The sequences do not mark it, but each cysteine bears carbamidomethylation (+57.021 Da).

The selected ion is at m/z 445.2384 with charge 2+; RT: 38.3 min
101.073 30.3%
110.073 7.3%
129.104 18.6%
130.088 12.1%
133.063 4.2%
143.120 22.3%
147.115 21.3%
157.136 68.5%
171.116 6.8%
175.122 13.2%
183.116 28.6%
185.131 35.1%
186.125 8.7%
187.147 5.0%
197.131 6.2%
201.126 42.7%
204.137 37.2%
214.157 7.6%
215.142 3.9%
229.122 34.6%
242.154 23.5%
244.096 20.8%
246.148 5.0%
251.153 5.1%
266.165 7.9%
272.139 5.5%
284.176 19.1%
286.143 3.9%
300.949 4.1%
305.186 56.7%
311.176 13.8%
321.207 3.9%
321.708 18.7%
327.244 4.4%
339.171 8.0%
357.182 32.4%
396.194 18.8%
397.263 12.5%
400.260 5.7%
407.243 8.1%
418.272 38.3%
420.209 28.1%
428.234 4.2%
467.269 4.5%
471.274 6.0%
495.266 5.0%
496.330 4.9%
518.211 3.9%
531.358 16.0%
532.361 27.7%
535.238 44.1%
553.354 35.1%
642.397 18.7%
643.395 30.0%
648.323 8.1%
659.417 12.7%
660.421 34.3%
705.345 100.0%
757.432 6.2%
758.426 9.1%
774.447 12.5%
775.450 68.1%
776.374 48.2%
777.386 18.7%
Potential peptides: {"LAGIDMNR": "confident"}
Formula: C36H64N12O12S; Calculated monoisotopic mass: 888.4487 Da; Error: +15.2 ppm; Share of listed intensity explained: 29%; Cleavages seen: 5 of 7; Protein: Large ribosomal subunit protein bL20 (rplT, A0A1D2LY64); Protein positions: 85-92; Species: Brochothrix thermosphacta; Precursor neutral mass: 888.462 Da
Fragment ions: 157.136 [a2], 175.122 [y1], 185.131 [b2], 214.157 [a3], 242.154 [b3], 272.139 [y2-NH3], 286.143 [int. GID], 357.182 [int. AGID], 420.209 [y3], 518.211 [y4-NH3], 535.238 [y4], 648.323 [y5], 705.345 [y6]

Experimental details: Proteins were subjected to digestion with trypsin. These are HCD spectra acquired on Q Exactive HF-X.